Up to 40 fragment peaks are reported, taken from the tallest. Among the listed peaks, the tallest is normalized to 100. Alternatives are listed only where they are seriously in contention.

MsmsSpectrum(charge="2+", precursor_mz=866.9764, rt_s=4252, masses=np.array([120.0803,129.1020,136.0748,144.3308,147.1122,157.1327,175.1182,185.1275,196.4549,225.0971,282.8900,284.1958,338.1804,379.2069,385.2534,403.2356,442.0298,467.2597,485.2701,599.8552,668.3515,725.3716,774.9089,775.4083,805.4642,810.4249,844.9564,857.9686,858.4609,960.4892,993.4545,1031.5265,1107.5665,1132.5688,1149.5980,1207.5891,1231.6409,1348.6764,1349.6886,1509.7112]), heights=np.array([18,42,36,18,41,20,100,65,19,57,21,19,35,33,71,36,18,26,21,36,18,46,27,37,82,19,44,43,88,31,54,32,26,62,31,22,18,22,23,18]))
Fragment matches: imm Y at 136.07; a2 at 157.13; y1 at 175.12; b2 at 185.13; b3 at 284.20; y3 at 385.25; b5-H2O at 467.26; b5 at 485.27; y12++ at 668.35; y13++ at 725.37; y14++ at 774.91; y14++ iso1 at 775.41; y6 at 805.46; y15++ at 810.42; precursor-H2O++ at 857.97; precursor-NH3++ at 858.46; y8-NH3 at 960.49; y9-NH3 at 1031.53; y10-NH3 at 1132.57; y10 at 1149.60; y11-NH3 at 1231.64; b13 at 1348.68; b13 iso1 at 1349.69
Candidate: LAVNSVTAGDYTRPLR, probability 90%
Calculated mass: 1731.9268 Da; Matched intensity: 63%; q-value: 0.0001; Protein: Translin (TSN, A0A671XMP1); Residues: 154-169; Protein's organism: Sparus aurata; Measured neutral mass: 1731.938 Da; Order taken from the database: T7-D10, Y11-R13, P14-L15

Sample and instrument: In terms of species, the sample is from Sparus aurata. Sample details: material: skin mucus; treatment: hypoxia. Protease for the digest: trypsin. Mass spectrometer: Q Exactive.